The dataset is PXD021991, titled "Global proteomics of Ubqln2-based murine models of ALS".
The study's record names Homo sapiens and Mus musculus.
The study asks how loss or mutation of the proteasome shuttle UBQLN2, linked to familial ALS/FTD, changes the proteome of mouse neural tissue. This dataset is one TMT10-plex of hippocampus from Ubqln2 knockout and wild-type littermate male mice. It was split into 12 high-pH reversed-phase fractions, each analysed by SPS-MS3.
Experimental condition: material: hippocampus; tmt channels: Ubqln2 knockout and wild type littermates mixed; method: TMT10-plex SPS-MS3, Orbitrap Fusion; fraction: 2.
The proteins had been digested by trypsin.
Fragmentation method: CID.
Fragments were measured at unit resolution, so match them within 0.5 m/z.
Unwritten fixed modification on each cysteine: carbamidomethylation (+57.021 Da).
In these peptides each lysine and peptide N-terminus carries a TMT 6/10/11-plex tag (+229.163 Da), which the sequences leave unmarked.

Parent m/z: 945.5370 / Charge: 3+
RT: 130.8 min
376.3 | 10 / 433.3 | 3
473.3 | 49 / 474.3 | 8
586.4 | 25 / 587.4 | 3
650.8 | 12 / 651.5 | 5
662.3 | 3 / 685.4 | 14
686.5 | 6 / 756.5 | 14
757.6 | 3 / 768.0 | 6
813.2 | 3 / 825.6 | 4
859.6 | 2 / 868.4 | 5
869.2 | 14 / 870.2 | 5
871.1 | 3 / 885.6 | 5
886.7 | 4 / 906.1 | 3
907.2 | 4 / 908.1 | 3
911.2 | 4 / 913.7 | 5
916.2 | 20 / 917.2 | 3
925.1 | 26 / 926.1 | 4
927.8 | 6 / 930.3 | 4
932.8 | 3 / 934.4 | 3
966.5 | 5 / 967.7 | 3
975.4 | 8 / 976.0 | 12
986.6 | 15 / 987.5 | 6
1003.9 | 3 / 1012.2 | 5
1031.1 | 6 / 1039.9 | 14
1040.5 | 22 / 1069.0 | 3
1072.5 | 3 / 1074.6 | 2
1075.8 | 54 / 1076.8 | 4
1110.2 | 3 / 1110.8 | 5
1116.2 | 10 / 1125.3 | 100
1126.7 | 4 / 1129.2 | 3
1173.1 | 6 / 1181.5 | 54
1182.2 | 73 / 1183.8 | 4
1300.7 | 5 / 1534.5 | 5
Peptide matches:
1. VKPECLDAYNSLTEAVLPK | 99%
Elemental formula: C119[13C]12H215N26[15N]3O37S | Theoretical neutral mass: 2833.5868 Da | Mass error: +0.8 ppm | Cleavages seen: 10 of 18 | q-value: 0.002 | Taxon: Mus musculus | Neutral mass: 2833.589 Da | Cleavage: one end was not made by the enzyme
Peak annotations: 1125.3 b16(2+); 1075.8 b15(2+); 1181.5 b17(2+); 473.3 y2; 925.1 b12(2+); 586.4 y3; 1040.5 b14(2+); 916.2 b12-18(2+); 986.6 y7; 685.4 y4; 756.5 y5; 976.0 b13(2+); 650.8 y10(2+) or b7(2+); 1116.2 b16-18(2+); 376.3 y1; 474.3 y2 isotope; 987.5 y7 isotope; 868.4 b11(2+); 885.6 y6; 966.5 b13-18(2+); 825.6 y13(2+); 757.6 y5 isotope; 587.4 y3 isotope; 1072.5 b5